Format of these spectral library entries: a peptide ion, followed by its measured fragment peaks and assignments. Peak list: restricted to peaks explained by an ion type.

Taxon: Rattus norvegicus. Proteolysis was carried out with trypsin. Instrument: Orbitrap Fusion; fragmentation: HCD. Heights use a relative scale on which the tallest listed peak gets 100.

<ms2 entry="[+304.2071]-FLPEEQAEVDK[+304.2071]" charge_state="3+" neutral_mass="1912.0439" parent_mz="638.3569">
<x>172.108 173.092 183.077 199.108 200.103 201.087 227.103 240.098 241.082 258.109 259.093 305.215 311.135 329.146 338.135 356.146 424.289 451.321 452.284 484.205 537.373 555.242 565.368 566.348 662.421 665.417 763.469 776.449 791.464 794.459 865.496 892.512 920.507 1048.565</x>
<h>2.3 4.1 2.4 7.1 2.6 8.3 21.1 12.7 2.9 4.5 1.4 9.3 3.9 2.7 3.2 15.9 10.0 28.3 55.8 7.1 9.4 1.2 100.0 37.6 1.2 16.3 4.5 2.6 32.9 7.0 4.2 2.9 14.6 2.5</h>
<assignment>"QA-CO internal" "AE-CO internal" "AE-H2O internal" "PE-CO internal" "QA internal" "AE internal" "PE internal" "EQ-H2O internal" "EE-H2O internal" "EQ internal" "EE internal" "whole tag" "EQA-H2O internal" "EQA internal" "PEE-H2O internal" "PEE internal" "a1" "y1" "b1" "PEEQ internal" "a2" "PEEQA internal" "b2" "y2" "b3" "y3" "a4" "y4-H2O" "b4" "y4" "y5" "a5" "b5" "b6"</assignment>
</ms2>
Match probability: 0.99